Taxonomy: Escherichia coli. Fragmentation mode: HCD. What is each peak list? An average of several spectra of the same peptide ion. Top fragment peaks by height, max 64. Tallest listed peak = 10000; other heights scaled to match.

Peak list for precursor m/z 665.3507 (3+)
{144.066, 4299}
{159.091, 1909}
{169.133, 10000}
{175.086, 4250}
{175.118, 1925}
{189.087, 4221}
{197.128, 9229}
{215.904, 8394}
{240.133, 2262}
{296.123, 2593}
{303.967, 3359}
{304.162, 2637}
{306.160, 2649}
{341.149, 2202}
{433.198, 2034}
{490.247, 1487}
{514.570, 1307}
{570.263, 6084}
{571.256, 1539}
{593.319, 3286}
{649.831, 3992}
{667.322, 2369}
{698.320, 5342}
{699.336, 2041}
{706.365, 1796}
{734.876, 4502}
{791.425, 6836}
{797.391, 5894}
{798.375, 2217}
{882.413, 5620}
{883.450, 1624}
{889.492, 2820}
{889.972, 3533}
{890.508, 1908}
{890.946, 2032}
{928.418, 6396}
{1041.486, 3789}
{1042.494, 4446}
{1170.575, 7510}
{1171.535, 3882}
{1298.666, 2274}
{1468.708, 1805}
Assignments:
| m/z | ion |
|---|---|
| 175.118 | y1 |
| 304.162 | y2 |
| 433.198 | y3 |
| 570.263 | y4 |
| 698.320 | y5 |
| 797.391 | y6 |
| 928.418 | y7 |
| 1041.486 | y8 |
| 1170.575 | y9 |
| 1298.666 | y10 |
| 649.831 | y10++ |
| 706.365 | y11++ |
| 1468.708 | y12 |
| 734.876 | y12++ |
| 791.425 | y13++ |
| 889.492 | y15++ |
| 593.319 | y15+++ |
| 144.066 | y2-NH3++ |
| 341.149 | y5-NH3++ |
| 296.123 | b3-H2O |
| 189.087 | a2 |
| 169.133 | internal-PV-CO |
| 197.128 | internal-PV |
| 1042.494 | y8 iso1 |
Peptide candidates:
- DTPVIGLKELMVQHEER (prob. 0.99)
Calculated monoisotopic mass: 1993.0303 Da
Explained intensity: 67%
Organism: Escherichia coli
Residues whose order the peaks leave open: D1-T2, P3-V4